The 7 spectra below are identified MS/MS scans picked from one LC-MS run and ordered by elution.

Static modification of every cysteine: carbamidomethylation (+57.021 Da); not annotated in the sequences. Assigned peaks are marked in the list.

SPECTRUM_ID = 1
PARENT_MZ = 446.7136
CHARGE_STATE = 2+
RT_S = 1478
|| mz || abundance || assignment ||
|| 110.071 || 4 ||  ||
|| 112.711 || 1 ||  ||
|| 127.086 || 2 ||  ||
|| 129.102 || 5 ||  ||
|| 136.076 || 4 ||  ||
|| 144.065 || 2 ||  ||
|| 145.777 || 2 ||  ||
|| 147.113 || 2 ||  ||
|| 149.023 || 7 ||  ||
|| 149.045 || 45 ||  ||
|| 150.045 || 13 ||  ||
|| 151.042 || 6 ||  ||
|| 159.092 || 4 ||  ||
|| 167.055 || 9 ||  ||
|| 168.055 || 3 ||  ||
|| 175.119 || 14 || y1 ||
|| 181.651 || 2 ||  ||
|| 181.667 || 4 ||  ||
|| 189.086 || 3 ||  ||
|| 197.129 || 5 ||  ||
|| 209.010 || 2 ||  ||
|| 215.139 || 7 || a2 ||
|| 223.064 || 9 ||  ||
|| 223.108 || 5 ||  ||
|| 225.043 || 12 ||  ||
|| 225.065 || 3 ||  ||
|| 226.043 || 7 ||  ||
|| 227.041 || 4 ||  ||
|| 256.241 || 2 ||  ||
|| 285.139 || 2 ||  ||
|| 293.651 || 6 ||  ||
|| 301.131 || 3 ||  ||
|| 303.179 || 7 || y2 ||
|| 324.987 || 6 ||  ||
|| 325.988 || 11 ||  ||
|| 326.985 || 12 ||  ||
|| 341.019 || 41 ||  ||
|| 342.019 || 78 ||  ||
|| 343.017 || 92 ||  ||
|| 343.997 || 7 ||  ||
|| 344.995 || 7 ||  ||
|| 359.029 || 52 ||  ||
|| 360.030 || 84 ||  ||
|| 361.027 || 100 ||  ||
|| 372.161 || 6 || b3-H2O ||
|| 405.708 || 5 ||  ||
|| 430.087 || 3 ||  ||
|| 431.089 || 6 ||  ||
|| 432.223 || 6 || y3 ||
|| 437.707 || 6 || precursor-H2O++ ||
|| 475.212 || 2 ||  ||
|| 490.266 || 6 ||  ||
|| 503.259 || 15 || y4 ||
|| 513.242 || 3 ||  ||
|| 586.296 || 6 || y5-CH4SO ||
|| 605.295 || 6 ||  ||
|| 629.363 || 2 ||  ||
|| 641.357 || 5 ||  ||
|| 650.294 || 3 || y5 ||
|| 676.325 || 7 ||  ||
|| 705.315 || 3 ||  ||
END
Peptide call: ELM[+15.9949]AEQR (90%)
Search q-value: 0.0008

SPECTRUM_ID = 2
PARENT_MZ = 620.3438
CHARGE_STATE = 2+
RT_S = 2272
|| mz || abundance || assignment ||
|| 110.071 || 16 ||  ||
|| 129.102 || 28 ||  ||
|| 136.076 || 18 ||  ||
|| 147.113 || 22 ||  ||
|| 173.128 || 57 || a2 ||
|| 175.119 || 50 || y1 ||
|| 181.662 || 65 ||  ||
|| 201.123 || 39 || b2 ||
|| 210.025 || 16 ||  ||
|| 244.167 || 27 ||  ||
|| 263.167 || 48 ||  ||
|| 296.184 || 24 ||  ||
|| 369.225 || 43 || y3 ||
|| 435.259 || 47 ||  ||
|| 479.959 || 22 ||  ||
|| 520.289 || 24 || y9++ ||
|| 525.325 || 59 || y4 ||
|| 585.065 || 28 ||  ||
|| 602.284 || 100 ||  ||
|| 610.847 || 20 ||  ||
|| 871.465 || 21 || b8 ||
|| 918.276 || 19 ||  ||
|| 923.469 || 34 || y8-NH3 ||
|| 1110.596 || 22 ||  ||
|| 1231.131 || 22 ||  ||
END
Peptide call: SLVTAQDRPPR (90%)
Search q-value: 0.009

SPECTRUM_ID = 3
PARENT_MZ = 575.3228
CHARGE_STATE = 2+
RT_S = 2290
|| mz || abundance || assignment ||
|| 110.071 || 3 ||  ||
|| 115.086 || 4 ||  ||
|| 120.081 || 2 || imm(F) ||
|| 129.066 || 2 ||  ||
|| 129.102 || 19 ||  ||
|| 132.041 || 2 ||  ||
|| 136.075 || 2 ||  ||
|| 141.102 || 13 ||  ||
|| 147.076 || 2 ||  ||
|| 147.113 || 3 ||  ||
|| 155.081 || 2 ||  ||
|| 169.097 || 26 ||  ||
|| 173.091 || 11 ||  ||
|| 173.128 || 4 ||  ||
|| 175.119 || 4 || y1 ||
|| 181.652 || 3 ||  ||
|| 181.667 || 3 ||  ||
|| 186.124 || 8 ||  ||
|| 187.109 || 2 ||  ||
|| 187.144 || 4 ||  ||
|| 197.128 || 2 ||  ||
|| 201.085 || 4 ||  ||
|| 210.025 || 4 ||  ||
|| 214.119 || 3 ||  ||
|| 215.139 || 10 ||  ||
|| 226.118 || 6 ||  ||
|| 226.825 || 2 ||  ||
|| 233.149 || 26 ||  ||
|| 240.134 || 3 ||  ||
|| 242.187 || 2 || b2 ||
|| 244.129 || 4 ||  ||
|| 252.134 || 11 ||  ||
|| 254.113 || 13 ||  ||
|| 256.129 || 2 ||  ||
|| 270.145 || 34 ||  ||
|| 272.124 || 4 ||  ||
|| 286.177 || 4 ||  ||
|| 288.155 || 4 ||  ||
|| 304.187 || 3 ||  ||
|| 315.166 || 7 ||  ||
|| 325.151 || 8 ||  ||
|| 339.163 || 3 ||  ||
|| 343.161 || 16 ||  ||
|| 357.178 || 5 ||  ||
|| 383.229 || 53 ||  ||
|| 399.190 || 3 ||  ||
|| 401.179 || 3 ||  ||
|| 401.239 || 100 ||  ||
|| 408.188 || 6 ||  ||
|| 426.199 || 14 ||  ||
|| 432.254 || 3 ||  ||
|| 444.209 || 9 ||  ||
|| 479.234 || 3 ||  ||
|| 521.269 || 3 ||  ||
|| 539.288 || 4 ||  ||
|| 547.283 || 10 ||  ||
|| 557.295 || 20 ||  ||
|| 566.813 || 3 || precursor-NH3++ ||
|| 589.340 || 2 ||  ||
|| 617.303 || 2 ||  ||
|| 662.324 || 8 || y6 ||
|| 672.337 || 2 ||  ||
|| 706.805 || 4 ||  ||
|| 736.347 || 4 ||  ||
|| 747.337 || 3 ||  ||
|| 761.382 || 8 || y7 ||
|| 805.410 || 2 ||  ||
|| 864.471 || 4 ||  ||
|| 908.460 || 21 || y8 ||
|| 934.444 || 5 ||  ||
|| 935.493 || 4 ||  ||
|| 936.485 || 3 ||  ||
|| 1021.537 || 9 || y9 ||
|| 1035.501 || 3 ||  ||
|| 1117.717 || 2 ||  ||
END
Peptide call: KLFVTNNASR (90%)
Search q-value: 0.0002

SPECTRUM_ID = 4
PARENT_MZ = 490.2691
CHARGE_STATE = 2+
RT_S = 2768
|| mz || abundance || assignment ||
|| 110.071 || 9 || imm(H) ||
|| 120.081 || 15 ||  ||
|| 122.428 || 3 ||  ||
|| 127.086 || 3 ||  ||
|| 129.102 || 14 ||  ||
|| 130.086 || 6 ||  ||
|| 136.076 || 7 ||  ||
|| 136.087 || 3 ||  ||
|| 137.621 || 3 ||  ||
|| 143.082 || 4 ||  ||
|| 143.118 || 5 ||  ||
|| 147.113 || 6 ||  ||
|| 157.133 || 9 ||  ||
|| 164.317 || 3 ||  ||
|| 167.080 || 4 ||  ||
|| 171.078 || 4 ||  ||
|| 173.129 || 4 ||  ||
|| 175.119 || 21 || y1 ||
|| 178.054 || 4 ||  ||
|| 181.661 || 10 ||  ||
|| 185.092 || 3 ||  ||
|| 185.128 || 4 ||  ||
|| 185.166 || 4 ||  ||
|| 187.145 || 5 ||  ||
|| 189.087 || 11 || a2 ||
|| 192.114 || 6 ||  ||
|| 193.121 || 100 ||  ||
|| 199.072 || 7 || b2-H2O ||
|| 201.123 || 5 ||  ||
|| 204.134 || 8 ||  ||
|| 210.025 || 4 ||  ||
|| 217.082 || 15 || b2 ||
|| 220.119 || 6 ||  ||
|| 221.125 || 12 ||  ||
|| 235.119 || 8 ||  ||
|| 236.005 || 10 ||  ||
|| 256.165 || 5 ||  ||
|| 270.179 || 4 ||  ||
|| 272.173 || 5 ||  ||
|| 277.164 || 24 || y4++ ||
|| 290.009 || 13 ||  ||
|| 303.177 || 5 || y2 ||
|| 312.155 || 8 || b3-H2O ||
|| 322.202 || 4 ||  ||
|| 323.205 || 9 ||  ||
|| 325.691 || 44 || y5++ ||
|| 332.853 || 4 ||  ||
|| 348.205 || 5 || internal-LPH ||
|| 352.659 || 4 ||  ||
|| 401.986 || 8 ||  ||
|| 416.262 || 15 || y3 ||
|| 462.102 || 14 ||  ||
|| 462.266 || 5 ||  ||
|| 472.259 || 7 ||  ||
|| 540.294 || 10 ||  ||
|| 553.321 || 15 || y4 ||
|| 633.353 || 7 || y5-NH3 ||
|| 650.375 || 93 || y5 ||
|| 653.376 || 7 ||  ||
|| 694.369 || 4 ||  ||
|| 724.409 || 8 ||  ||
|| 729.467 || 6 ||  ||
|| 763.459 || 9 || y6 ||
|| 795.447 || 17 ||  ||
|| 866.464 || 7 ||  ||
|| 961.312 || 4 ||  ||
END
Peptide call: DTLPHLQR (99%)
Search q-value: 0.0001

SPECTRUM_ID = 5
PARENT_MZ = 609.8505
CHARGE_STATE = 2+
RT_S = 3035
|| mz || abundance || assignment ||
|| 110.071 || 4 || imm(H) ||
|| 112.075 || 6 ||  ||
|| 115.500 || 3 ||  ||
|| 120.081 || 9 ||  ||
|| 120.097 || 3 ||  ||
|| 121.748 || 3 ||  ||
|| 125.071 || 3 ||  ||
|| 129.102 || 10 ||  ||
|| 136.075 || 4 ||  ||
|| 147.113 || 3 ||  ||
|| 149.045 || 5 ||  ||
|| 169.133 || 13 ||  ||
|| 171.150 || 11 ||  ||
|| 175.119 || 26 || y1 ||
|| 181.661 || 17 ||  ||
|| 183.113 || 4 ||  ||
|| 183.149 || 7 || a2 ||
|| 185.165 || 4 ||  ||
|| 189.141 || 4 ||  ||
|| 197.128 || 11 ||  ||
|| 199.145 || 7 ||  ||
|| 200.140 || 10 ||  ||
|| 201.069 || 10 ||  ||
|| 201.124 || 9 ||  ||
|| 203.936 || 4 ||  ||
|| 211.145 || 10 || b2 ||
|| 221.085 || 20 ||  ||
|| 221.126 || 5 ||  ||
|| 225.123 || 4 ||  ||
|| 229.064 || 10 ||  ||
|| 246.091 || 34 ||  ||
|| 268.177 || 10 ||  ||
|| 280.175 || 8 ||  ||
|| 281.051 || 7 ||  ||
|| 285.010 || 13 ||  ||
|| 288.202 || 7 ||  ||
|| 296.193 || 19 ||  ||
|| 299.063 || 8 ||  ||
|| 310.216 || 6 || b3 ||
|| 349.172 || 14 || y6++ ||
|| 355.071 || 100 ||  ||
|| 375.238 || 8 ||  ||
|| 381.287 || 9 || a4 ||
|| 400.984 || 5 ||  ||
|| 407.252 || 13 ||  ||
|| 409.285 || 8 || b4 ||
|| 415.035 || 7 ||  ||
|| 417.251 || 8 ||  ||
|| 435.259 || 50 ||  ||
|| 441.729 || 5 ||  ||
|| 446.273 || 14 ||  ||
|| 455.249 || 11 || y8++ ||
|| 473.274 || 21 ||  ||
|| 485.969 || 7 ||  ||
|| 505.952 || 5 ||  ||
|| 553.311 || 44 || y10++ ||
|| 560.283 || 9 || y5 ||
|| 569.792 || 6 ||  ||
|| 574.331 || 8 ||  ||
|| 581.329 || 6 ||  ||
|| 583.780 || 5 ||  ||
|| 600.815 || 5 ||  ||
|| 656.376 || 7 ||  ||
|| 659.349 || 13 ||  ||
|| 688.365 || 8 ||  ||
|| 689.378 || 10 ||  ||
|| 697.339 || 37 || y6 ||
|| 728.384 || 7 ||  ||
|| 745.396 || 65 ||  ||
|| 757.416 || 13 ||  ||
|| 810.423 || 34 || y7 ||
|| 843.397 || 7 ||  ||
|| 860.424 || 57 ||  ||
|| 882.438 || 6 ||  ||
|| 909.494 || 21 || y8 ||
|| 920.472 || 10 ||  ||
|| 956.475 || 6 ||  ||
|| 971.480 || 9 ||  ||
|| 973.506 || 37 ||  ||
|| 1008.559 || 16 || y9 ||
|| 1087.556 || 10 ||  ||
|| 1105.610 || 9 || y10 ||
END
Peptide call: IPVVIHEANAR (99%)
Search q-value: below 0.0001
Likely interfering peptide: MNLDGNQASIR/2 at m/z 609.80, with 246.091 -> b2, 288.202 -> y2, 375.238 -> y3, 446.273 -> y4, 574.331 -> y5, 745.396 -> y7, 860.424 -> y8, 973.506 -> y9, 1087.556 -> y10

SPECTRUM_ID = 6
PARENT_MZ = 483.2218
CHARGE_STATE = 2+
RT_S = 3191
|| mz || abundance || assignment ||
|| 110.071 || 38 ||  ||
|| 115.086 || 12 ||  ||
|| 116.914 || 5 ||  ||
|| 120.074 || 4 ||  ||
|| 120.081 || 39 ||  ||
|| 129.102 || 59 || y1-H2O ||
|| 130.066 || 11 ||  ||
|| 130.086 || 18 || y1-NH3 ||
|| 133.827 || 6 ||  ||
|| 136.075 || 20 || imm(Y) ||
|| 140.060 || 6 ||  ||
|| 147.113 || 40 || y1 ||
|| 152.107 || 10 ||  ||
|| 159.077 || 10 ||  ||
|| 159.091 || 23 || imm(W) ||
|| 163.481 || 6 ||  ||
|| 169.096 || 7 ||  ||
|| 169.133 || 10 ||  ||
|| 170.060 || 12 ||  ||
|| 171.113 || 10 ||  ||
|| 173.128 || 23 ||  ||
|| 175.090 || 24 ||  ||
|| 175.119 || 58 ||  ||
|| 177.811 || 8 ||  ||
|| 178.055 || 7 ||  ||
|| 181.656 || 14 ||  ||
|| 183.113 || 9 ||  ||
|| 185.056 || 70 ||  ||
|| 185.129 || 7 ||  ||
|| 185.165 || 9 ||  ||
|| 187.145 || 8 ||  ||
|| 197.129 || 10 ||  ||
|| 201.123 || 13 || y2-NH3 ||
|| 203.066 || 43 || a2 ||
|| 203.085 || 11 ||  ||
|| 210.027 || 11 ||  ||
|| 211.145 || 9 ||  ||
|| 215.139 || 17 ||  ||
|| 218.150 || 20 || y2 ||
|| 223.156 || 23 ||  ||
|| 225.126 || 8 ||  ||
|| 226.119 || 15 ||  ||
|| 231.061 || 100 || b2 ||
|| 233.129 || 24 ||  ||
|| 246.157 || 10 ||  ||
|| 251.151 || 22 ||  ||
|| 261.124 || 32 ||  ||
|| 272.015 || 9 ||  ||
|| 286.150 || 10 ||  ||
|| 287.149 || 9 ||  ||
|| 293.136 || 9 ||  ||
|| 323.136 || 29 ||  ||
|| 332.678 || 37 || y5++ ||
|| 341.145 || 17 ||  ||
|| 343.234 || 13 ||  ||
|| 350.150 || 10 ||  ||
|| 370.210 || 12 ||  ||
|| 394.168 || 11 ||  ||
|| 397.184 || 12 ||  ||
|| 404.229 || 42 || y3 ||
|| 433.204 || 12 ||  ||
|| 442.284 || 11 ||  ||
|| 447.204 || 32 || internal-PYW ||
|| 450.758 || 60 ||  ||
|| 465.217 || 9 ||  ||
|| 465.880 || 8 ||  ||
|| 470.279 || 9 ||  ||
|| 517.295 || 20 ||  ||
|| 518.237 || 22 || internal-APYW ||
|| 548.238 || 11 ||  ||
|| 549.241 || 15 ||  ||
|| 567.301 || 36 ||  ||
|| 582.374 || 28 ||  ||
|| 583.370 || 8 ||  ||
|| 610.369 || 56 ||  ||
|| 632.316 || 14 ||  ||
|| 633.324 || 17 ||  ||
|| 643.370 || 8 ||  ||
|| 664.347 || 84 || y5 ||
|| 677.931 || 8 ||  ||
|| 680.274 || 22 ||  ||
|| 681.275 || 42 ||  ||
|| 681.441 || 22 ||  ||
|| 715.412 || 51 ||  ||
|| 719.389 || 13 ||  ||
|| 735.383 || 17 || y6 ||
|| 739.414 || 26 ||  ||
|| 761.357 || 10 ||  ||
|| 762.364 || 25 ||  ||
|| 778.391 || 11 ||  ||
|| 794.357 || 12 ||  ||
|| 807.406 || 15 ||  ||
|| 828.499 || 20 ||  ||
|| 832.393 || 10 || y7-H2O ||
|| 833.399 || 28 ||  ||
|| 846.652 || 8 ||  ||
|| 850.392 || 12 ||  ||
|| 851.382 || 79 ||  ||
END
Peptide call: DDAPYWAK (99%)
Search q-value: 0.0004

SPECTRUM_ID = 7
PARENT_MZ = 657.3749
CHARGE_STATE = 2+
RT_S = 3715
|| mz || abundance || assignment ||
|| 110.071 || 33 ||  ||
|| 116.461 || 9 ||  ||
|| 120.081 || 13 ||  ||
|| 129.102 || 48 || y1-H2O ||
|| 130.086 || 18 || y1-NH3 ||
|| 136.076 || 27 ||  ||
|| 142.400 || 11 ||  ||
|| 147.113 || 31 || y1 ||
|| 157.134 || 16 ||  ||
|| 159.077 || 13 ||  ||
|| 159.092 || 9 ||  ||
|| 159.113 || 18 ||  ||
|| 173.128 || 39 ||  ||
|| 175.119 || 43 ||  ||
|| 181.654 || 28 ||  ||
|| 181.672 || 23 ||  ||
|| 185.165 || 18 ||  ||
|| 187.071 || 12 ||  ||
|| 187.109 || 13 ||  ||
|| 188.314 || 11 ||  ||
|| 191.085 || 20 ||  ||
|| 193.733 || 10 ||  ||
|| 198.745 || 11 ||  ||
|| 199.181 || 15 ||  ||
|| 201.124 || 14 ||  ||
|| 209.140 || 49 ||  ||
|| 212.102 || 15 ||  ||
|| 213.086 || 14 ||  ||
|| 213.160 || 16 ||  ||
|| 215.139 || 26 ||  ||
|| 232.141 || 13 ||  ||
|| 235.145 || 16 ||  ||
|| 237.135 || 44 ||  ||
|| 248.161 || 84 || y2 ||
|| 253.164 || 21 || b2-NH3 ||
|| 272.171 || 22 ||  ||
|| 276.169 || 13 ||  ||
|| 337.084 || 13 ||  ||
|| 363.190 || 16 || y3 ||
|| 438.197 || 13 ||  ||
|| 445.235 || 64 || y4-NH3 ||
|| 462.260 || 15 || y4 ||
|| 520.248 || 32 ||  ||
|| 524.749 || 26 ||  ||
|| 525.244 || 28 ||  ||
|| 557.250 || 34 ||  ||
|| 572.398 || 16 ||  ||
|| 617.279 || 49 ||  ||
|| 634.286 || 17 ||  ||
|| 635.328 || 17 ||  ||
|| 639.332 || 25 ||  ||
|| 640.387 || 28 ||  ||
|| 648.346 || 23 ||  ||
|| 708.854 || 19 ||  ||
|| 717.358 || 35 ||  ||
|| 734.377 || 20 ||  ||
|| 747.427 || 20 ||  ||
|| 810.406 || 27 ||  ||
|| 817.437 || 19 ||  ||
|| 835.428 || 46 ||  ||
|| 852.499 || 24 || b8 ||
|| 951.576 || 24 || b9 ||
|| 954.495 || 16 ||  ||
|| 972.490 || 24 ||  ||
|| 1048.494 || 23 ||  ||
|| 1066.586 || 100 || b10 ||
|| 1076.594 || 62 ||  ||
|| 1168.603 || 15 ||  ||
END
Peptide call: LRPGDSLLVDTK (90%)
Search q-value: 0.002

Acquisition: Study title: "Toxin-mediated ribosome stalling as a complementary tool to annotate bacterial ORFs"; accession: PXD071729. Sample: Mycobacterium tuberculosis H37Rv. Peptides were generated by digestion with trypsin. Spectra were acquired on Orbitrap Eclipse.